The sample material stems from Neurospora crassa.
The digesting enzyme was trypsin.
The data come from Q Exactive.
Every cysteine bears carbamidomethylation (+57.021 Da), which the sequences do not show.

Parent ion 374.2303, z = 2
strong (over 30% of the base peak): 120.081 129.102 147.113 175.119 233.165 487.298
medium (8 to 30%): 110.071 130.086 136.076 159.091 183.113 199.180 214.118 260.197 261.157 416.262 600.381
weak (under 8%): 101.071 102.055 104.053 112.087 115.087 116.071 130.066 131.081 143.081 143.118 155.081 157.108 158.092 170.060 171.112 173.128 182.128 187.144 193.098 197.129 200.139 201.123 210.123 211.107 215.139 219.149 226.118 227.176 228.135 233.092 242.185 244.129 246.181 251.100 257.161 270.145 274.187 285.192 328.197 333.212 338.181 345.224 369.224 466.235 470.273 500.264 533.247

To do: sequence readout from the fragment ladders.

The precursor is at m/z 374.2303, its charge is 2+, and its neutral mass is 746.446 Da.

y fragments, read from the C-terminus, starting with one water and one proton (19.018):
y1 175.119: +156.101 = R
y2 274.187: +99.068 = V
y3 345.224: +71.037 = A
y4 416.262: +71.038 = A
y5 487.298: +71.036 = A
y6 600.381: +113.083 = L/I
Interval from the last y ion to the full peptide (MH+): 147.07 = F

Calculated mass 746.444 Da; matched peptide FLAAAVR. The mass differences alone cannot distinguish L from I.

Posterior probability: 99%
Peaks accounted for: y1 = 175.12, y2 = 274.19, y3 = 345.22, y4 = 416.26, y5 = 487.30, y6 = 600.38, b2 = 261.16, y1-H2O = 157.11, y1-NH3 = 158.09, y2-NH3 = 257.16, y3-NH3 = 328.20, y5-NH3 = 470.27, a2 = 233.17, AA-CO internal = 115.09, AA internal = 143.08, AV-CO internal = 143.12, AV internal = 171.11, AAA internal = 214.12, Imm-R-NH3 = 112.09, Imm-F = 120.08